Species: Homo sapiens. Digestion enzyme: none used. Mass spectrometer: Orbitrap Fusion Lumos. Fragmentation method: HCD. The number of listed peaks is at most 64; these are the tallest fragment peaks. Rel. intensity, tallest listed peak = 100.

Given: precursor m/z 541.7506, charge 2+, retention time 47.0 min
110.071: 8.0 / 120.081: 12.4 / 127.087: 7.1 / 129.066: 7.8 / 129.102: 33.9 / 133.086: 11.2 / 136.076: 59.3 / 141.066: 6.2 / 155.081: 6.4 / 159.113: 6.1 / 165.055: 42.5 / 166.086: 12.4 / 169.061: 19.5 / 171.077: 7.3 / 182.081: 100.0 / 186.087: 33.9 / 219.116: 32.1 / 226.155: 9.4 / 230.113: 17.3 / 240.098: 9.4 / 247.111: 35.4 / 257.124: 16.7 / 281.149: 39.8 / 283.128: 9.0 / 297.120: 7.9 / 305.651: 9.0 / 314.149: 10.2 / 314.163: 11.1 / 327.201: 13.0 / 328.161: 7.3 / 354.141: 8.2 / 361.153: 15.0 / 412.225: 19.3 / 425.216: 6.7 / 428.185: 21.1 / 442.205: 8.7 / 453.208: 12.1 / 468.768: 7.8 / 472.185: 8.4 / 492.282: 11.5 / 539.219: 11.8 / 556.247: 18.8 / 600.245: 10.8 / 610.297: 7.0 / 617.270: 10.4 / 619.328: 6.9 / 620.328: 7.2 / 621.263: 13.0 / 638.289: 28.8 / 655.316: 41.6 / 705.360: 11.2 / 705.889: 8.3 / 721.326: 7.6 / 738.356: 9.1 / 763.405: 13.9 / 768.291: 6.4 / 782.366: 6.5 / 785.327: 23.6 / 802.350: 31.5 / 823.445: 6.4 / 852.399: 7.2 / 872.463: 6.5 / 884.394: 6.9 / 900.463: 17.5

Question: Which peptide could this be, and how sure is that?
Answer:
1. GQQQNVM[Oxidation]VY (0.99)

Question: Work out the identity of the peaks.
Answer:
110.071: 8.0 [unassigned] / 120.081: 12.4 [unassigned] / 127.087: 7.1 [unassigned] / 129.066: 7.8 [unassigned] / 129.102: 33.9 [unassigned] / 133.086: 11.2 [unassigned] / 136.076: 59.3 [imm. Y] / 141.066: 6.2 [unassigned] / 155.081: 6.4 [unassigned] / 159.113: 6.1 [unassigned] / 165.055: 42.5 [unassigned] / 166.086: 12.4 [unassigned] / 169.061: 19.5 [b2-NH3] / 171.077: 7.3 [unassigned] / 182.081: 100.0 [y1] / 186.087: 33.9 [b2] / 219.116: 32.1 [internal-VM[Oxidation]-CO] / 226.155: 9.4 [unassigned] / 230.113: 17.3 [unassigned] / 240.098: 9.4 [unassigned] / 247.111: 35.4 [internal-VM[Oxidation]] / 257.124: 16.7 [internal-QQ] / 281.149: 39.8 [y2] / 283.128: 9.0 [unassigned] / 297.120: 7.9 [b3-NH3] / 305.651: 9.0 [unassigned] / 314.149: 10.2 [b3] / 314.163: 11.1 [unassigned] / 327.201: 13.0 [unassigned] / 328.161: 7.3 [unassigned] / 354.141: 8.2 [unassigned] / 361.153: 15.0 [internal-NVM[Oxidation]] / 412.225: 19.3 [unassigned] / 425.216: 6.7 [unassigned] / 428.185: 21.1 [y3] / 442.205: 8.7 [b4] / 453.208: 12.1 [unassigned] / 468.768: 7.8 [unassigned] / 472.185: 8.4 [unassigned] / 492.282: 11.5 [unassigned] / 539.219: 11.8 [b5-NH3] / 556.247: 18.8 [b5] / 600.245: 10.8 [unassigned] / 610.297: 7.0 [unassigned] / 617.270: 10.4 [unassigned] / 619.328: 6.9 [unassigned] / 620.328: 7.2 [unassigned] / 621.263: 13.0 [unassigned] / 638.289: 28.8 [b6-NH3] / 655.316: 41.6 [b6] / 705.360: 11.2 [y6-CH4SO] / 705.889: 8.3 [unassigned] / 721.326: 7.6 [unassigned] / 738.356: 9.1 [b7-CH4SO] / 763.405: 13.9 [unassigned] / 768.291: 6.4 [unassigned] / 782.366: 6.5 [unassigned] / 785.327: 23.6 [b7-NH3] / 802.350: 31.5 [b7] / 823.445: 6.4 [unassigned] / 852.399: 7.2 [unassigned] / 872.463: 6.5 [unassigned] / 884.394: 6.9 [b8-NH3] / 900.463: 17.5 [unassigned]

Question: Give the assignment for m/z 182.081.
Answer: m/z 182.081 is y1: the last residue (Y), charge 1+.